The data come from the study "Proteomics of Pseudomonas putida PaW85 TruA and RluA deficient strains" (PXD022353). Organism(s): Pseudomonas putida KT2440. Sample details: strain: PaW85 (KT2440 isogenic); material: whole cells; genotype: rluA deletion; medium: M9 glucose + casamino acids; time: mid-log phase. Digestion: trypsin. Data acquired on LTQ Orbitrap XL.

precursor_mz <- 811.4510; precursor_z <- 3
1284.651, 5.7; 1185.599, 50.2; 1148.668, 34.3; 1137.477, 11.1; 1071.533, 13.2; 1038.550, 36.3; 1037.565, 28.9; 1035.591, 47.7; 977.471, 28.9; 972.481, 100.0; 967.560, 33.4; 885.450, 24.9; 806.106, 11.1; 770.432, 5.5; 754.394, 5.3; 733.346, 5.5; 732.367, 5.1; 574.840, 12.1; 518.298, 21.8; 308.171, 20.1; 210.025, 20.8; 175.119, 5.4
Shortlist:
1) GLIEARPLGQIVNVSSGQTHSLR: very likely
Mods: none
Formula: C104H178N34O33
Monoisotopic mass: 2431.3296 Da
Error: +0.7 ppm
Bonds covered: 7 of 22
Species: Pseudomonas putida
Precursor neutral mass: 2431.331 Da
Order not shown by the fragments: G1-Q10, S16-L22
Annotated peaks: y1+ 175.119, b10++ 518.298, b11++ 574.840, y14-H2O++ 754.394, y8+ 885.450, y9+ 972.481, b10+ 1035.591, y10+ 1071.533, b11+ 1148.668, y11+ 1185.599, y12+ 1284.651